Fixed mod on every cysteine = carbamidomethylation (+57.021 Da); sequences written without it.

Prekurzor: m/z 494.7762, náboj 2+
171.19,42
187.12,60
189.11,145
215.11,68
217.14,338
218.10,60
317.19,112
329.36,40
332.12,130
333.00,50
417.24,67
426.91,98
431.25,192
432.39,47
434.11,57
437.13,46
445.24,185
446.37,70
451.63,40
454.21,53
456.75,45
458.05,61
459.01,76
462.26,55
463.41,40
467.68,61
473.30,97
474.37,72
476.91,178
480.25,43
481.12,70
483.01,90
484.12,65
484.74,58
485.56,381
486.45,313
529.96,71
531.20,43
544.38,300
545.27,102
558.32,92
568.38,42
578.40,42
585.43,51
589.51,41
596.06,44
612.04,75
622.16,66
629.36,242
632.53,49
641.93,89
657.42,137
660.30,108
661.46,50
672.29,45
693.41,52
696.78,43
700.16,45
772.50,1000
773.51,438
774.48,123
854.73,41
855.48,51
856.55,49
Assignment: SEDLLNGLK [99%]
PTMs: none; Chemical formula: C42H73N11O16; Calculated mass: 987.5237 Da; Error: +14.3 ppm; Backbone bonds with an ion: 5 of 8; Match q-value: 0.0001; Observed mass: 987.538 Da
Assignments:
317.19	y3 +GLK
431.25	y4 +N
544.38	y5 +L
657.42	y6 +L
772.50	y7 +D
217.14	b2 +SE
332.12	b3 +D
445.24	b4 +L
558.32	b5 +L
672.29	b6 +N
189.11	a2
417.24	a4
485.56	prec-H2O²⁺
432.39	y4 isotope
446.37	b4 isotope
545.27	y5 isotope
773.51	y7 isotope

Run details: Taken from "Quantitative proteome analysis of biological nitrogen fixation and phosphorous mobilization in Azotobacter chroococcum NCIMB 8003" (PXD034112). Recorded for this sample: organism: Azotobacter chroococcum; strain: NCIMB 8003; material: cells. Digest: trypsin. Precursors were fragmented using CID; instrument: Orbitrap Fusion. The fragment scans are low resolution (about ±0.5 m/z).